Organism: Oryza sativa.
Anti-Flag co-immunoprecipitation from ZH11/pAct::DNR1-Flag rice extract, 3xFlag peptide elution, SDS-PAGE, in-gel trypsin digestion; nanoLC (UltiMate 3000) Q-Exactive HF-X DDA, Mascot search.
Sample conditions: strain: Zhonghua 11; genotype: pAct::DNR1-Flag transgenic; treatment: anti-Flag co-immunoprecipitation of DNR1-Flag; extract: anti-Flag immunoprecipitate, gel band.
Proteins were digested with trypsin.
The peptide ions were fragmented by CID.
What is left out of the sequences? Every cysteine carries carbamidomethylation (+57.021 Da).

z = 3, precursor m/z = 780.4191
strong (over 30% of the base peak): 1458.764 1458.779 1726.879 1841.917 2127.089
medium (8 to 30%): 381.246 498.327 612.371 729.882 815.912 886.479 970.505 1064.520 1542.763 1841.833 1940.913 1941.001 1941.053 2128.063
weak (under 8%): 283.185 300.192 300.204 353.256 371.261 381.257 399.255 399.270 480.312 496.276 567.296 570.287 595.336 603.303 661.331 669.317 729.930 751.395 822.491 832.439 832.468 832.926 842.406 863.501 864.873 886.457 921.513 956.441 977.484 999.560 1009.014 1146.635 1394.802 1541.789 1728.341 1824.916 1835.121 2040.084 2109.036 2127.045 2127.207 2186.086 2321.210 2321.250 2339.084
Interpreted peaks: 300.192: b3; 371.261: a4; 381.246: b4-H2O; 399.255: b4; 480.312: b5-H2O; 498.327: b5; 595.336: b6-NH3; 612.371: b6; 661.331: y5; 729.882: y13++; 886.479: y7; 970.505: y18++; 999.560: y8; 1146.635: y9; 1458.779: y13; 1726.879: y16
Leading candidate: LVSVVNPGNPSGAFIPKPM(+15.99)LER isolated at M+1
Assignment confidence: more likely than not
Lower-ranked matches: LVSVVNPGN(+0.98)PSGAFIPKPM(+15.99)LER - less likely
The extra dalton could be deamidation or an isotope peak.
Protein: Os01g0178000 protein (P0509B06.2-1, A2ZPW5)
Position in protein: 168-189
Taxon: Oryza sativa
Neutral mass: 2338.235 Da (M+1 peak)